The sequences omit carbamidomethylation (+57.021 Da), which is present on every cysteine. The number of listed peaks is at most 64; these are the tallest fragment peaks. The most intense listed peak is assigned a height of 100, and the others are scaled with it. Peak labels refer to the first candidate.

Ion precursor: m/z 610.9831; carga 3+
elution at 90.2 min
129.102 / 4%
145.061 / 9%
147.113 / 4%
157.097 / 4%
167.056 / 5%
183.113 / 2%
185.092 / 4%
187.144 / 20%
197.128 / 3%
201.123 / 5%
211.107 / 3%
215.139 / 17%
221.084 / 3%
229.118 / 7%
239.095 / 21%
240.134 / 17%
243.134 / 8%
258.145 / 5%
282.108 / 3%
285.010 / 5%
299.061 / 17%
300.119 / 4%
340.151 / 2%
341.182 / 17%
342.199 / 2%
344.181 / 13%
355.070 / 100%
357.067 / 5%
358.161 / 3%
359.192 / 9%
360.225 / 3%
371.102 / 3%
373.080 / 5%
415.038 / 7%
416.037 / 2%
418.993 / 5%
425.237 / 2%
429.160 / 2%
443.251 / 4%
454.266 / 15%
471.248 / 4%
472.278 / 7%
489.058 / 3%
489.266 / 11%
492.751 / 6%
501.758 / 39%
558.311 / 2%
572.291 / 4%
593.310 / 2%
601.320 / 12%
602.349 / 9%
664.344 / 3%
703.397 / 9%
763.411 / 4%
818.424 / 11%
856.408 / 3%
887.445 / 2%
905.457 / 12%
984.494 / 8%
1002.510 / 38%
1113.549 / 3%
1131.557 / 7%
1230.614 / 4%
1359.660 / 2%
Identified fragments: 147.113 -> y1+ +K, 360.225 -> y3+ +NV, 489.266 -> y4+ +E, 602.349 -> y5+ +I, 703.397 -> y6+ +T, 818.424 -> y7+ +D, 905.457 -> y8+ +S, 1002.510 -> y9+ +P, 501.758 -> y9++, 1131.557 -> y10+ +E, 1230.614 -> y11+ +V, 1359.660 -> y12+ +E, 145.061 -> b1+ +[+43.0058]-T, 258.145 -> b2+ +I, 359.192 -> b3+ +T, 472.278 -> b4+ +L, 601.320 -> b5+ +E, 129.102 -> y1-H2O+, 887.445 -> y8-H2O+, 984.494 -> y9-H2O+, 492.751 -> y9-H2O++, 1113.549 -> y10-H2O+, 240.134 -> b2-H2O+, 341.182 -> b3-H2O+, 454.266 -> b4-H2O+, 157.097 -> int PS-CO, 185.092 -> int PS, 187.144 -> int IT-CO, 197.128 -> int IT-H2O, 201.123 -> int EV-CO, 211.107 -> int EV-H2O, 215.139 -> int IT, 229.118 -> int EV, 243.134 -> int LE, 282.108 -> int PSD-H2O, 300.119 -> int PSD, 340.151 -> int EVE-H2O, 342.199 -> int LEV, 344.181 -> int TLE, 358.161 -> int EVE, 429.160 -> int EPSD, 443.251 -> int TLEV, 471.248 -> int LEVE
Assignment: [+43.0058]-TITLEVEPSDTIENVK 0.99
Mods: carbamylation on the N-terminus
Molecular formula: C78H131N19O31
Precursor mass error: +0.9 ppm
Matched intensity: 65%

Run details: Sampled organism(s): Homo sapiens. Conditions of this sample: strain: U2OS; treatment: hydroxyurea; time: 24 h; extract: His10-SUMO-2 conjugate purification (denaturing). Protease: trypsin. Ions fragmented via HCD.